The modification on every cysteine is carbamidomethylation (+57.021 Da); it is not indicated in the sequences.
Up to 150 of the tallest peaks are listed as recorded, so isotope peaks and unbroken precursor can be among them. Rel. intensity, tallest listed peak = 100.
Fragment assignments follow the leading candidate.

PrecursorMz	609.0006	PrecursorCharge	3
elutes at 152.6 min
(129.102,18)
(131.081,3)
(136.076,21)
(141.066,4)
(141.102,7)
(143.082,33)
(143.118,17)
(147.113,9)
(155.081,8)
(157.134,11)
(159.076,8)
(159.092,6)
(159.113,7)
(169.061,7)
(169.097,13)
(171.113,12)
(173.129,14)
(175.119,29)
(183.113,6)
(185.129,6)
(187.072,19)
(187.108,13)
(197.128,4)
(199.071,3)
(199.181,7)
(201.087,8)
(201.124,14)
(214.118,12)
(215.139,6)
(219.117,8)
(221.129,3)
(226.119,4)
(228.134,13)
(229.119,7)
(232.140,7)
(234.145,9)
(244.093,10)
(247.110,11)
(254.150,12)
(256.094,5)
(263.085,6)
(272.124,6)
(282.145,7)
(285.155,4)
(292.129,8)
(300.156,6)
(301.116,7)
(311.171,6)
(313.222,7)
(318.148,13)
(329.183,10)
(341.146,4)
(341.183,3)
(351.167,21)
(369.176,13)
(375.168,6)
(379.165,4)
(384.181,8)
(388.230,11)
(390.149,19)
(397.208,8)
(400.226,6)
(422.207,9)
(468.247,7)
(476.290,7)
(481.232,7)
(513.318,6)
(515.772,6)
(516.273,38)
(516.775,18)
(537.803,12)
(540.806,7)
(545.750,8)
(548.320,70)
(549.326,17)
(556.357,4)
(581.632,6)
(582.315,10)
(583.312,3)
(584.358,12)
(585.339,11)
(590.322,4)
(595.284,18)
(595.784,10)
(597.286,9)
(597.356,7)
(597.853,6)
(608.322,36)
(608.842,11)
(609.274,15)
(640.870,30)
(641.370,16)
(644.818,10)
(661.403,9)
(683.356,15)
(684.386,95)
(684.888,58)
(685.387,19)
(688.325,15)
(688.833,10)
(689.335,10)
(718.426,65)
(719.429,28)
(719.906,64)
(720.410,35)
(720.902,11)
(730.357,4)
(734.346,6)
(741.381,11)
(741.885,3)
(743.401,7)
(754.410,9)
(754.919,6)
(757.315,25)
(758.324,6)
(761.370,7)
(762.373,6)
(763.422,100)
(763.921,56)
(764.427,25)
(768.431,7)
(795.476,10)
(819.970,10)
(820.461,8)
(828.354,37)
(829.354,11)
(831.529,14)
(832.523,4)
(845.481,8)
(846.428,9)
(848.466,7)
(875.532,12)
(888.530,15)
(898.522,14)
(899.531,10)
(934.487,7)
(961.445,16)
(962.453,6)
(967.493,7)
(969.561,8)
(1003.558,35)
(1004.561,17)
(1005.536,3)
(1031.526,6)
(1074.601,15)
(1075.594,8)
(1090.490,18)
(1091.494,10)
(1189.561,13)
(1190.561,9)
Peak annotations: 175.12 = y1+ | 585.34 = y5+ | 795.48 = y7+ | 476.29 = y8++ | 540.81 = y9++ | 597.36 = y10++ | 640.87 = y11++ | 684.39 = y12++ | 719.91 = y13++ | 763.42 = y14++ | 819.97 = y15++ | 848.47 = y16++ | 187.07 = b2+ | 300.16 = b3+ | 754.41 = y14-H2O++ | 169.06 = b2-H2O+ | 282.15 = b3-H2O+ | 369.18 = b4-H2O+ | 159.08 = a2+ | 329.18 = GLSA internal | 597.85 = y10++ isotope | 641.37 = y11++ isotope | 684.89 = y12++ isotope | 685.39 = y12++ 2nd isotope | 720.41 = y13++ isotope | 754.92 = y14-H2O++ isotope | 763.92 = y14++ isotope | 764.43 = y14++ 2nd isotope
Potential peptides:
1. EGLSASSLERPLPALER - 99%
Share of listed intensity explained: 33%; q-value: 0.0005; Observed mass: 1823.980 Da; Order taken from the database: P11-L12, P13-E16

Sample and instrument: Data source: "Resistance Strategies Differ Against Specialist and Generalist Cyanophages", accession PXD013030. The sample: organism: Synechococcus; treatment: cyanophage infection. For digestion, trypsin was used. Precursors were fragmented using HCD; instrument: Q Exactive.